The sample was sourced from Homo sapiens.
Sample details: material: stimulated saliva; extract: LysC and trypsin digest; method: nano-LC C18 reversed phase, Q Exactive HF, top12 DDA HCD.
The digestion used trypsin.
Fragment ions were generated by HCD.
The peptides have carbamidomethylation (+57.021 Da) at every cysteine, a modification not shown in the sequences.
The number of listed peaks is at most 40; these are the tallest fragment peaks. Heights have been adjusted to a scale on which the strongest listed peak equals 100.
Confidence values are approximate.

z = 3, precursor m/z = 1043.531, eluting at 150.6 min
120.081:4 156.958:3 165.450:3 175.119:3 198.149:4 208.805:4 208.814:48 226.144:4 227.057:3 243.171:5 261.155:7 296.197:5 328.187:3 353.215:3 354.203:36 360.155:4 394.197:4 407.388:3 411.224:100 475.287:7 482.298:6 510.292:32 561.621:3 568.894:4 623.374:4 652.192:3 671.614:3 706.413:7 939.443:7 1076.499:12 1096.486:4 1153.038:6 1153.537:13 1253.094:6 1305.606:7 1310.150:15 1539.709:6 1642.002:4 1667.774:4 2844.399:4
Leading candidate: LLQGVITVIDVFYQYATQHGEYDTLNK (confidence 0.90)
PTMs: none
Explained intensity: 19%
Cleavages seen: 9 of 26
Protein match: Hornerin (HRNR, Q86YZ3)
Order not fixed by the main ion series: L1-I6, T7-V8, I9-Y13, Y15-A16, T17-Q18, G20-D23, T24-L25, N26-K27
Interpreted peaks: 261.155 = y_2 | 475.287 = y_4 | 939.443 = y_8 | 1076.499 = y_9 | 1305.606 = y_11 | 1539.709 = y_13 | 1667.774 = y_14 | 1153.038 = y_19++ | 1253.094 = y_21++ | 120.081 = imm(F) | 1153.537 = y_19++ M+1